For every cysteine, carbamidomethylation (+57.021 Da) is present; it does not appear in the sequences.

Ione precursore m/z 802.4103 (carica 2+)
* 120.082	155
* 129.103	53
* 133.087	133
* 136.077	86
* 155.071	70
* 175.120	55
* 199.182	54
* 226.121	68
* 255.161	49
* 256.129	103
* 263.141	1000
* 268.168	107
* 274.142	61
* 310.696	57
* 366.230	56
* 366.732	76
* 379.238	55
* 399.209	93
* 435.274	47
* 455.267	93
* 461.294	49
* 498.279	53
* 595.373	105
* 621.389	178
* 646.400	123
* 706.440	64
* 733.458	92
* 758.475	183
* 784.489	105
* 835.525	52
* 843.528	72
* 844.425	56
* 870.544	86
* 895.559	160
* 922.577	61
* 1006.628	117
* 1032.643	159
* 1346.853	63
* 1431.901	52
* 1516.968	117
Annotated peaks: {"263.14": "y2 +PF", "274.14": "b3 +SSV", "844.43": "b8", "256.13": "b3-H2O", "268.17": "int(PGL)", "399.21": "int(PGLM)", "120.08": "imm F"}
Peptide: SSVLSNQQPGLMVPF
Estimated probability: 60%
Observed mass: 1602.806 Da

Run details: Sample from Homo sapiens. Sample conditions: strain: Jurkat clone E6-1; material: cells; medium: RPMI-1640 with 10% FBS. Protease for the digest: trypsin. For these measurements the instrument was Q Exactive. Fragment m/z values are singly charged equivalents where a charge could be assigned, and as recorded otherwise.